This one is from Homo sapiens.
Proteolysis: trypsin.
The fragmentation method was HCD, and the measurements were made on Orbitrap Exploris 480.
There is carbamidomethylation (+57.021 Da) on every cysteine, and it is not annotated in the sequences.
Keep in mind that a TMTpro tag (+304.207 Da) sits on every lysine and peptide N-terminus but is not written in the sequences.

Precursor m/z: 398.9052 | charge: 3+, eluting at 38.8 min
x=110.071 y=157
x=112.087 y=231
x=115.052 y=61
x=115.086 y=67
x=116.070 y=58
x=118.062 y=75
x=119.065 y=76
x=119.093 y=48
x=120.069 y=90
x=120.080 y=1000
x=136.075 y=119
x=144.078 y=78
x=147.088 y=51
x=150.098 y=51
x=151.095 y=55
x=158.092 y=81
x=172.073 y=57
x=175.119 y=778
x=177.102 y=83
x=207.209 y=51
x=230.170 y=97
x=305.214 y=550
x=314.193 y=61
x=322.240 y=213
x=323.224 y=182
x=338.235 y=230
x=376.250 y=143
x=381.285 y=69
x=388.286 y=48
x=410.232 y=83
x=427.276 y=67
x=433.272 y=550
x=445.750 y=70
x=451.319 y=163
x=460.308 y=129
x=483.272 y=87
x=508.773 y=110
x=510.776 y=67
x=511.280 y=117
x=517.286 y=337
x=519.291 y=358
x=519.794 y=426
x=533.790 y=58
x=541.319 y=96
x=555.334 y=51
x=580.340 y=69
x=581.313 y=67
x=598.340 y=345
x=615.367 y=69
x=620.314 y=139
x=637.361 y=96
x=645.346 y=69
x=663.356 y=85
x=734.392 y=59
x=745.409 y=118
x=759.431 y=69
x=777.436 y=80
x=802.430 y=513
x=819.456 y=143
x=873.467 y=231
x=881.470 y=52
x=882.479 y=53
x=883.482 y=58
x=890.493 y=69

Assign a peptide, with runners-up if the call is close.
AGFGNLRR
Probability: 0.98

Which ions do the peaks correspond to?
- 120.080: F immonium
- 175.119: y1
- 305.214: tag ion
- 433.272: b2
- 802.430: y7-17
- 598.340: y5-17
- 112.087: R-17 immonium
- 819.456: y7
- 376.250: b1
- 745.409: y6-17
- 541.319: y4-17
- 637.361: b4
- 410.232: y7^2+
- 158.092: y1-17
- 144.078: GN-28 internal
- 615.367: y5
- 580.340: b3
- 427.276: y3-17
- 314.193: y2-17
- 172.073: GN internal

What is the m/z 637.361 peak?
For m/z 637.361, the assignment is b4: the first 4 residues (AGFG), charge 1+.

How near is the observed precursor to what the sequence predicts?
The m/z calculates to 398.9057, so the error is -1.3 ppm.

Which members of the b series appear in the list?
b1, b2, b3 and b4.

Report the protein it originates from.
Fibroleukin (FGL2, Q14314), residues 273 to 280.